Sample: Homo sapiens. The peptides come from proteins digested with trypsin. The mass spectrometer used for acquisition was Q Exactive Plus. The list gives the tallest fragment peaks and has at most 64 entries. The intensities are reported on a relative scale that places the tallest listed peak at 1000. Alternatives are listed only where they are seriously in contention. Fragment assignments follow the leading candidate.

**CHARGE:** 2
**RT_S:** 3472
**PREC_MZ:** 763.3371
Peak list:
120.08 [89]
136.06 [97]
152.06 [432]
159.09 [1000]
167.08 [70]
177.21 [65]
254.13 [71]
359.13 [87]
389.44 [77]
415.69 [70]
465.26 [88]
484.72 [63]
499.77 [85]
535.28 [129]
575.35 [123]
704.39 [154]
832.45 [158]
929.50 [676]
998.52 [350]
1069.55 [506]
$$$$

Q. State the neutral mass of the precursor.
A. It comes to 1524.660 Da, via (m/z − 1.00728) × 2.

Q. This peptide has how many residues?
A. A total of 13 residues.

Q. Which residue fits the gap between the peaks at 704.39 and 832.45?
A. The match is glutamine (Q): gap 128.06, residue mass 128.06.

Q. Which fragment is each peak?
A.
- 575.35: y5+
- 704.39: y6+
- 832.45: y7+
- 929.50: y8+
- 465.26: y8++
- 359.13: b3+
- 998.52: y9-H3PO4+
- 499.77: y9-H3PO4++
- 1069.55: y10-H3PO4+
- 535.28: y10-H3PO4++
- 159.09: imm W

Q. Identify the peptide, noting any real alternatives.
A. DGWAS(ph)PQESSLLR
Match confidence: 0.99

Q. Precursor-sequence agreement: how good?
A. Calculation gives m/z 763.3378, hence an error of -0.9 ppm.

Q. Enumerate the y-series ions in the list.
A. y5, y6, y7 and y8.

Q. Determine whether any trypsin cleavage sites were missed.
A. No missed sites.